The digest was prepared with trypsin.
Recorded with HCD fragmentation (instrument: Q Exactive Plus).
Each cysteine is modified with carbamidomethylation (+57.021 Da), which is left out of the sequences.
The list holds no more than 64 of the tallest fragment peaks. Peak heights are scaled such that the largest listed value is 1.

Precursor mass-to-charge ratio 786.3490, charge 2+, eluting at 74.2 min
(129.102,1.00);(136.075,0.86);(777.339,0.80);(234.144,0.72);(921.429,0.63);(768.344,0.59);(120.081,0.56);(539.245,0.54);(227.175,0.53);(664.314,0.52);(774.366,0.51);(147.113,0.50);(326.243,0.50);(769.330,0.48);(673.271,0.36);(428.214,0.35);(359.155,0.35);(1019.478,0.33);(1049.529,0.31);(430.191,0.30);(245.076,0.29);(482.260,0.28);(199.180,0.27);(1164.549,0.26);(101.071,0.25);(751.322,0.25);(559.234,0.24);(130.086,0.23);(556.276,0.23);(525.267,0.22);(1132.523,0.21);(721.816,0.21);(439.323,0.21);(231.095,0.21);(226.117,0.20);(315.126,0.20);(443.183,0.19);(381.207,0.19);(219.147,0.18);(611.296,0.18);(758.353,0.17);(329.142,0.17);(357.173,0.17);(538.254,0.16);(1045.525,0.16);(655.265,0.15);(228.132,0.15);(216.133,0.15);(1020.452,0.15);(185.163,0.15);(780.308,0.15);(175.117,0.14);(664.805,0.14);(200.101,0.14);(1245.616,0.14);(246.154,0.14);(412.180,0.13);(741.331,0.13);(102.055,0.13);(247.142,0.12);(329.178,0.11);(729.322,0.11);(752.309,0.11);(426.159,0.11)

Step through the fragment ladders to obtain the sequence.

The precursor is at m/z 786.3490, its charge is 2+, and its neutral mass is 1570.683 Da.

y ladder (C-terminus first), start = water + proton (19.018):
y1 147.113: +128.095 = K
y2 234.144: +87.031 = S
y3 381.207: +147.063 = F
y4 482.260: +101.053 = T
y5 611.296: +129.036 = E
y6 774.366: +163.070 = Y
y7 921.429: +147.063 = F
y8 1049.529: +128.100 = K
y9 1164.549: +115.020 = D
Final y -> MH+: 407.14 = a stretch of undetermined residues

These singly charged ions give only part of the sequence: <407.14>DKFYETFSK.

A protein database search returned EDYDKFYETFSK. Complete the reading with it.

407.14 = EDY (calculated 407.133)
Calculated mass 1570.683 Da; observed 1570.683 Da.

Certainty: 0.99
Marked peaks: y1-H2O at 129.10, immonium Y at 136.08, prec-H2O^2+ at 777.34, y2 at 234.14, y7 at 921.43, immonium F at 120.08, y10^2+ at 664.31, y6 at 774.37, y1 at 147.11, y8 at 1049.53, b2 at 245.08, y4 at 482.26, y9 at 1164.55, y1-NH3 at 130.09, y8^2+ at 525.27, y11^2+ at 721.82, internal ET at 231.10, y3 at 381.21, y5 at 611.30, y2-H2O at 216.13, b6-H2O at 780.31, a1 at 102.06